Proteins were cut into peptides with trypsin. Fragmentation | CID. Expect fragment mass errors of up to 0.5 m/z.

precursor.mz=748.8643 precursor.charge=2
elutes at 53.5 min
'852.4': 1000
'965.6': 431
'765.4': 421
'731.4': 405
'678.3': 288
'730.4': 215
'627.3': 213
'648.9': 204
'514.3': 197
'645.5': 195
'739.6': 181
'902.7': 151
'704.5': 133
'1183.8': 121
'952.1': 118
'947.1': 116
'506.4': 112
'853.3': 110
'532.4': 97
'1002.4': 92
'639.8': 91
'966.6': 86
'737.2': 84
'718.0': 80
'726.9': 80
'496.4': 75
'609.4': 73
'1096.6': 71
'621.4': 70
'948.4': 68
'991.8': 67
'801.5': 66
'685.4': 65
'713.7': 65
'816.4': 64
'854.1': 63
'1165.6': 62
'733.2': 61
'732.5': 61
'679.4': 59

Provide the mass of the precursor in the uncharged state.
1495.714 Da, the result of (m/z minus 1.00728) times 2.

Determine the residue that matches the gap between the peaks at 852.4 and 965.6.
Spacing 113.2 -> leucine or isoleucine (L/I), residue mass 113.1.

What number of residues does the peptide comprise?
14 residues in total.

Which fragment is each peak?
506.4 → y4
514.3 → b5-18
532.4 → b5
621.4 → y5
645.5 → b6
648.9 → y12^2
678.3 → y6
679.4 → y6 13C
704.5 → a7
732.5 → b7
765.4 → y7
801.5 → b8-18
852.4 → y8
853.3 → y8 13C
965.6 → y9
966.6 → y9 13C
1096.6 → y10
1165.6 → y11-18
1183.8 → y11

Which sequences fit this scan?
TVLSMISSGDTETR
Posterior probability: 99%